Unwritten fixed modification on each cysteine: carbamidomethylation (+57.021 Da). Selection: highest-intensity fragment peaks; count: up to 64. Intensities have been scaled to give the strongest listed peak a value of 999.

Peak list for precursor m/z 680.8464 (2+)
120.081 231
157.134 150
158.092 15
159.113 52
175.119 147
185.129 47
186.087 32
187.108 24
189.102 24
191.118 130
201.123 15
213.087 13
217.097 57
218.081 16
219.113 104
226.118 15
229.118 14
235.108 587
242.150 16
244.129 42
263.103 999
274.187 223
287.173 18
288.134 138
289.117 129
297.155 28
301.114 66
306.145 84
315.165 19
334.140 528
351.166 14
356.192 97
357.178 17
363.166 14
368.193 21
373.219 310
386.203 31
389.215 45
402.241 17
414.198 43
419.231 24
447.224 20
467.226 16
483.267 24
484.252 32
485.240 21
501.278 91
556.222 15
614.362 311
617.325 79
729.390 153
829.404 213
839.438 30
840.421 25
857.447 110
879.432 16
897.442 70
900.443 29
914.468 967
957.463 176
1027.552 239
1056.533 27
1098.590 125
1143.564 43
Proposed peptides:
* N[Deamidated]FAIGQDIQPTR (prob. 98%)
PTMs: deamidation on N1 | Formula: C59H93N17O20 | Monoisotopic mass: 1359.6783 Da | Error: -0.0 ppm | Matched intensity: 80% | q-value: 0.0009 | Order taken from the database: N1-F2, P10-T11
What each peak is: 175.12 -> y1 | 373.22 -> y3 | 501.28 -> y4 | 614.36 -> y5 | 729.39 -> y6 | 857.45 -> y7 | 914.47 -> y8 | 1027.55 -> y9 | 1098.59 -> y10 | 263.10 -> b2 | 334.14 -> b3 | 447.22 -> b4 | 158.09 -> y1-NH3 | 356.19 -> y3-NH3 | 483.27 -> y4-H2O | 484.25 -> y4-NH3 | 839.44 -> y7-H2O | 840.42 -> y7-NH3 | 897.44 -> y8-NH3 | 235.11 -> a2 | 306.15 -> a3 | 419.23 -> a4 | 157.13 -> internal AI-CO | 185.13 -> internal AI | 186.09 -> internal GQ | 191.12 -> internal FA-CO | 201.12 -> internal DI-CO | 219.11 -> internal FA | 226.12 -> internal QP | 229.12 -> internal DI | 242.15 -> internal IQ | 301.11 -> internal GQD | 357.18 -> internal QDI | 389.22 -> internal FAIG | 414.20 -> internal IGQD | 120.08 -> immonium F

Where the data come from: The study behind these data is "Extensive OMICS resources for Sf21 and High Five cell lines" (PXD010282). The study's record names Spodoptera frugiperda and Trichoplusia ni. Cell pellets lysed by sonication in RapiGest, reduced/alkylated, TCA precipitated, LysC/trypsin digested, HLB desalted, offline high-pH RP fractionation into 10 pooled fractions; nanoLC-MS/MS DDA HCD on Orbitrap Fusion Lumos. Sample conditions: strain: Sf21; material: cells; extract: tryptic peptides, high pH reversed-phase prefractionated; method: MaxQuant Andromeda peak list, HCD FTMS. The enzyme used for digestion was trypsin. Peaks come from MaxQuant's processed lists, in which most multiply charged fragments are given as 1+.